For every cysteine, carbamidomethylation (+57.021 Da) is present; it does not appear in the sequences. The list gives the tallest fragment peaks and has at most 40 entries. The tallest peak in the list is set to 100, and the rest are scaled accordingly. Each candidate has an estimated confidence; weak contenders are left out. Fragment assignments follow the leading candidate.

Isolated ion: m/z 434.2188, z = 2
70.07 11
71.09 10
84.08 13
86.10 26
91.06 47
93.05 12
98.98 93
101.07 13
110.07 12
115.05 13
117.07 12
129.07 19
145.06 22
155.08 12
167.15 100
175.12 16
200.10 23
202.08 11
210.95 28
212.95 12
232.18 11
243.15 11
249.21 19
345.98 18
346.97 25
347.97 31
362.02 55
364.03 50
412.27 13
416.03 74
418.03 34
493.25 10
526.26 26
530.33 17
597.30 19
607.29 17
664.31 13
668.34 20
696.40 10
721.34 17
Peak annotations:
175.12  y1
526.26  y4
597.30  y5
668.34  y6
129.07  b2
200.10  b3
101.07  a2
Hits:
1. AGAAASTYR [0.90]
Modifications: none | Precursor error: -1.8 ppm | Share of listed intensity explained: 14% | Bond coverage: 5 of 8 | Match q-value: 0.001 | Source protein: Toxin protein Tse5 (tse5, Q9I0F4) | Position in protein: 854-862 | Species: Pseudomonas aeruginosa | Measured neutral mass: 866.423 Da

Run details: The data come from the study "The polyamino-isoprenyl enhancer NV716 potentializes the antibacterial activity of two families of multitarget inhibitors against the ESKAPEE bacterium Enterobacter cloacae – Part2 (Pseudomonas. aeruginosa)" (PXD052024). Taxon: Pseudomonas aeruginosa BWHPSA046. Lysate (1 mg/mL) incubated with CyC32yne 200 µM or DMSO overnight; click reaction with desthiobiotin-PEG3-azide; acetone precipitation; streptavidin enrichment; in-gel trypsin digestion; nanoLC-MS/MS on Q Exactive Plus (HCD). The peptides result from digestion with trypsin. Measured on Q Exactive Plus. Fragment m/z values are singly charged equivalents where a charge could be assigned, and as recorded otherwise.